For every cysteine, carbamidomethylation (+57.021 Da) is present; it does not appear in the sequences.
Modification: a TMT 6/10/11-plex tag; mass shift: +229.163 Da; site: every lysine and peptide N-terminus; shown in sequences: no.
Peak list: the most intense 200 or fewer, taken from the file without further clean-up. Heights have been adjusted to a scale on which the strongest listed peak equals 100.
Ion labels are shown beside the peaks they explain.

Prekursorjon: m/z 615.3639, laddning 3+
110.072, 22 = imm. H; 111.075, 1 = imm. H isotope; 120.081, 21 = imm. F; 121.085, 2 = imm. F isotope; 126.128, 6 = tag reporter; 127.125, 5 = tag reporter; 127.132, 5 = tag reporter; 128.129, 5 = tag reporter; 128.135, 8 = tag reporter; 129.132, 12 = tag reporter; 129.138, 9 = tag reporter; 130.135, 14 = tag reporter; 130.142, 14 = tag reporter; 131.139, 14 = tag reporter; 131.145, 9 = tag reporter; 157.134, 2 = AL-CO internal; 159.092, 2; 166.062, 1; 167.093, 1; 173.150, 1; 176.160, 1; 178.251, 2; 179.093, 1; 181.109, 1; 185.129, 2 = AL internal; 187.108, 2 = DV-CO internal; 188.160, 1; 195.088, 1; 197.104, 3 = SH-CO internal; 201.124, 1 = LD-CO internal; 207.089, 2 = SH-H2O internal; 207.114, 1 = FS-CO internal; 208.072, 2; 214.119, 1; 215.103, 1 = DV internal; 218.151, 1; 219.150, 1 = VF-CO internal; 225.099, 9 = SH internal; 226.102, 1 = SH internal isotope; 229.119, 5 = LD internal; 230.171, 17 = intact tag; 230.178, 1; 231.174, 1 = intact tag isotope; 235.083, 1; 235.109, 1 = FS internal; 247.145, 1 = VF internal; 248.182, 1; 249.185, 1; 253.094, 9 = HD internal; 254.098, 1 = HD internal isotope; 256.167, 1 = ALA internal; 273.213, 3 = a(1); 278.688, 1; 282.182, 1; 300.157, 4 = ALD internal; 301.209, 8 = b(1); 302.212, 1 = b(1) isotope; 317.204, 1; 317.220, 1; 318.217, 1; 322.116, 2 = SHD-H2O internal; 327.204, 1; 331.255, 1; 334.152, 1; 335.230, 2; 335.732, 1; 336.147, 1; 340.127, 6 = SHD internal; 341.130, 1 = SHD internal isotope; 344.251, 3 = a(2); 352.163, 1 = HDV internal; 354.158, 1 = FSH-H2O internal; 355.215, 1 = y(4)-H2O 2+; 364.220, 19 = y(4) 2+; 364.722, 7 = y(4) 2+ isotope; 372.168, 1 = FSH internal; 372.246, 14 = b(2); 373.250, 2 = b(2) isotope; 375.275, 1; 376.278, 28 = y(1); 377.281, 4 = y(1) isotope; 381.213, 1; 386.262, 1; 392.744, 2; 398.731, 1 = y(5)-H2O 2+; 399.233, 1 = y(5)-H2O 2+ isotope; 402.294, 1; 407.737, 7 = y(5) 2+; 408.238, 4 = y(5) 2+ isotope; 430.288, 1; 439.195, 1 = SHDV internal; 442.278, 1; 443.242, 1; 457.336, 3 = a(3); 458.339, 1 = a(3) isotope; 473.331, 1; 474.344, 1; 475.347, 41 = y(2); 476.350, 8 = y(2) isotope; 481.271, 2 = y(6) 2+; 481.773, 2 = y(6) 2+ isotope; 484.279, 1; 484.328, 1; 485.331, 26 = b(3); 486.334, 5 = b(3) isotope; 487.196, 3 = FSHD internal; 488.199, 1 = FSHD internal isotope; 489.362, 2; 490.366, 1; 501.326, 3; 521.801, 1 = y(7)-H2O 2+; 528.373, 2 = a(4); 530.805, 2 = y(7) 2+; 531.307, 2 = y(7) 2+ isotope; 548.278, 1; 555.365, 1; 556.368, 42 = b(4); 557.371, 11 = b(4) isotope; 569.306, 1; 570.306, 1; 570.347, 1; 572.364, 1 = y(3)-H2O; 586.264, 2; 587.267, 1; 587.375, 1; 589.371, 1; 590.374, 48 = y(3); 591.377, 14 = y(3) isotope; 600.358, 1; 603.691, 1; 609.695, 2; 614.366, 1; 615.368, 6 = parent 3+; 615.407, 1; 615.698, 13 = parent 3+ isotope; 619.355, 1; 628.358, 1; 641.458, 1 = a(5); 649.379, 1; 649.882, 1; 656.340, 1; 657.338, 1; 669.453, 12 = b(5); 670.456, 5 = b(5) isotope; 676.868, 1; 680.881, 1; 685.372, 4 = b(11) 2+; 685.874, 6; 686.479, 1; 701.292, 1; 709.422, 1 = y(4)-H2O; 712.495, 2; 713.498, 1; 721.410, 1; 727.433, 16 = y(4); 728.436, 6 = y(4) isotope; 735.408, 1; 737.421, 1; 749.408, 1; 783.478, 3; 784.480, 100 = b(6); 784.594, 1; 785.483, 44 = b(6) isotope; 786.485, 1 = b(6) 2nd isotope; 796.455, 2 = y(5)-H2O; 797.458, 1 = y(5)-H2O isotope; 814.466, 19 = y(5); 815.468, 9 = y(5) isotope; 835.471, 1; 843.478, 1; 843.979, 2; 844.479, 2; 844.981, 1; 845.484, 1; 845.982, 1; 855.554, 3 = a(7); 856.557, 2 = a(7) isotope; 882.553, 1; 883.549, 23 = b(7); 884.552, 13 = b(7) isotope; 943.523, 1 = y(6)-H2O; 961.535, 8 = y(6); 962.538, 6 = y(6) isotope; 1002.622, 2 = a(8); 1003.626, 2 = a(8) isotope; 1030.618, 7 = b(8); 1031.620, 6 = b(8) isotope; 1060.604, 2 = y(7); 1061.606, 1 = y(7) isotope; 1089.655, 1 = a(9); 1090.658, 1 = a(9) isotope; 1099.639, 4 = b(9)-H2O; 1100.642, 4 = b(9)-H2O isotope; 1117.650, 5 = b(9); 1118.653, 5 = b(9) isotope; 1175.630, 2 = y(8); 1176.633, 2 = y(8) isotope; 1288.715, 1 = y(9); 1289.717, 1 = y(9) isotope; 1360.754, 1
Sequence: AALALDVFSHDVK 0.99
Molecular formula: C79[13C]8H140N18[15N]2O23; Theoretical neutral mass: 1843.0609 Da; Precursor error: +4.8 ppm; Matched intensity: 91%; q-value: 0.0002; From protein: Acetate kinase (ackA, B8FRT2); Position in protein: 298-310; Protein's organism: Desulfitobacterium hafniense

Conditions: The sample originates from Desulfitobacterium hafniense DCB-2. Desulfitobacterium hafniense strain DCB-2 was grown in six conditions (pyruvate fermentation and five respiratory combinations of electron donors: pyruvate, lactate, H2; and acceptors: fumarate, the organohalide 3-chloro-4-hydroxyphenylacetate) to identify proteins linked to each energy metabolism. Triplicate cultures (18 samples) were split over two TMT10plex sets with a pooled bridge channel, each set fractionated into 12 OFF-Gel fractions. Sample details: strain: DCB-2; material: cells; extract: OFF-Gel peptide fraction; fraction: 02. Proteolysis: trypsin. MS2 spectra: HCD, acquired on Orbitrap Fusion Lumos.